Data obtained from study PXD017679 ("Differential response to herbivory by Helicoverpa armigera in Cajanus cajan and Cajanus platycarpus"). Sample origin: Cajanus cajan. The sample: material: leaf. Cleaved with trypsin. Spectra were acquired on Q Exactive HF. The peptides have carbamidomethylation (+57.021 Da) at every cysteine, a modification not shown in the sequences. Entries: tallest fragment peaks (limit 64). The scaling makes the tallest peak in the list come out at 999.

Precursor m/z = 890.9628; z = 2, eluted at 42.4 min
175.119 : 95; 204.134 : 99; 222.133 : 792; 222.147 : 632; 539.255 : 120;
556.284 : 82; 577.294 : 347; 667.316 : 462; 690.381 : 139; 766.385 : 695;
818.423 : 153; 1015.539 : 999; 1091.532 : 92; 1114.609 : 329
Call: VGGSTHQVPVEIGSTQGK
P(correct): 90%
Next best: none close
Modifications: none
Chemical formula: C75H125N23O27
Calculated mass: 1779.9115 Da
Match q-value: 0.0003
Precursor neutral mass: 1779.911 Da
Residues whose order the peaks leave open: V1-H6, P9-E11, G13-Q16, G17-K18
What each peak is:
y2: 204.134
y6: 577.294
y7: 690.381
y10: 1015.539
y11: 1114.609
b6: 539.255
b7: 667.316
b8: 766.385